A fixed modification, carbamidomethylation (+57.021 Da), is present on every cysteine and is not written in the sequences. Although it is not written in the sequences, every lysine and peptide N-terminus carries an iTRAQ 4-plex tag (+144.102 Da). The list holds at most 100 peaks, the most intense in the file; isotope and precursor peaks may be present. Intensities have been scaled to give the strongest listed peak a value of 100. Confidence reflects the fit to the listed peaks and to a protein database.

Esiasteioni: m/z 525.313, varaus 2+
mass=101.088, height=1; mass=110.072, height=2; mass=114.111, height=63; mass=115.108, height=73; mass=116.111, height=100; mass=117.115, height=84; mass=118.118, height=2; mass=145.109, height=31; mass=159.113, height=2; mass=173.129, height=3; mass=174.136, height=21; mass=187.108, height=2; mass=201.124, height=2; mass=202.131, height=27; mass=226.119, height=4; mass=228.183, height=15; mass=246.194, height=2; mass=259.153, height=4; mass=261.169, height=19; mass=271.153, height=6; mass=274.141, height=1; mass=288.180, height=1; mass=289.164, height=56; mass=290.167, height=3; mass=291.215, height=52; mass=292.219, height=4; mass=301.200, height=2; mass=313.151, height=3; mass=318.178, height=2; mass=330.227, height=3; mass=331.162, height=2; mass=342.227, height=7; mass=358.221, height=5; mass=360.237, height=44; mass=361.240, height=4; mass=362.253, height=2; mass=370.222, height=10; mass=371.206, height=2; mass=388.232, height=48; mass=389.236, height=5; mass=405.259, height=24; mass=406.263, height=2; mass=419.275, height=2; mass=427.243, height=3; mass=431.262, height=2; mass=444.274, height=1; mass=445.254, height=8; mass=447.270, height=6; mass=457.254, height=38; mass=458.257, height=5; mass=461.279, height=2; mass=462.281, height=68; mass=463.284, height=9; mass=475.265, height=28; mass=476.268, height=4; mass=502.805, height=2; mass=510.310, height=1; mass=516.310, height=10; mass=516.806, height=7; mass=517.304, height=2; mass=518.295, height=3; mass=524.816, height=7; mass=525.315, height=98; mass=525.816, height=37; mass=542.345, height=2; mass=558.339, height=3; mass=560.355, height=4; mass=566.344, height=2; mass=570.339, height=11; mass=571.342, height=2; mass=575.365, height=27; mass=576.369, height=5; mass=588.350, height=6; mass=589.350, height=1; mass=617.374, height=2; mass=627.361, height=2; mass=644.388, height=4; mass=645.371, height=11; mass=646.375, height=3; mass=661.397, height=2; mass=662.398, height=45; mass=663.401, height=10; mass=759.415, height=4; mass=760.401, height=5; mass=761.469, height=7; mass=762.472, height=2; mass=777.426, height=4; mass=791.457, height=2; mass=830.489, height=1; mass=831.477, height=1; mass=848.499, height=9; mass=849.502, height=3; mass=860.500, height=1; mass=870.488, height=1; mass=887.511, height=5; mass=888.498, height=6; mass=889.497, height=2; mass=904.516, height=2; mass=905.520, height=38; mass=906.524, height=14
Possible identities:
#1 GSVSLGNK [99%]
Formula: C39[13C]6H80N12[15N]2O14
Share of listed intensity explained: 87%
Bonds covered: 7 of 7
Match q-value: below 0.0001
From protein: Sorbitol dehydrogenase (Sord, Q64442)
Taxon: Mus musculus
Residues the ladder does not order: none
Fragment matches: 291.22: y1 +K, 405.26: y2 +N, 462.28: y3 +G, 575.37: y4 +L, 662.40: y5 +S, 761.47: y6 +V, 848.50: y7 +S, 202.13: b1 +G, 289.16: b2 +S, 388.23: b3 +V, 475.27: b4 +S, 588.35: b5 +L, 645.37: b6 +G, 759.42: b7 +N, 445.25: y3-NH3, 558.34: y4-NH3, 644.39: y5-H2O, 830.49: y7-H2O, 831.48: y7-NH3, 271.15: b2-H2O, 370.22: b3-H2O, 457.25: b4-H2O, 570.34: b5-H2O, 627.36: b6-H2O, 174.14: a1, 261.17: a2, 360.24: a3, 447.27: a4, 560.36: a5, 617.37: a6, 516.31: parent-H2O^2, 525.32: parent^2, 159.11: int(SV-CO), 173.13: int(SL-CO), 187.11: int(SV), 201.12: int(SL), 274.14: int(SVS), 145.11: whole tag, 114.11: tag reporter, 115.11: tag reporter, 116.11: tag reporter, 117.12: tag reporter, 118.12: tag reporter M+1, 290.17: b2 M+1, 292.22: y1 M+1, 361.24: a3 M+1, 389.24: b3 M+1, 406.26: y2 M+1, 458.26: b4-H2O M+1, 463.28: y3 M+1, 476.27: b4 M+1, 525.82: parent^2 M+1, 571.34: b5-H2O M+1, 576.37: y4 M+1, 589.35: b5 M+1, 646.38: b6 M+1, 663.40: y5 M+1, 762.47: y6 M+1, 849.50: y7 M+1

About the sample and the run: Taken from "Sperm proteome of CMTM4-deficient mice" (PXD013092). The biological source of the sample is Mus musculus. The protease used was trypsin. The instrument was Q Exactive.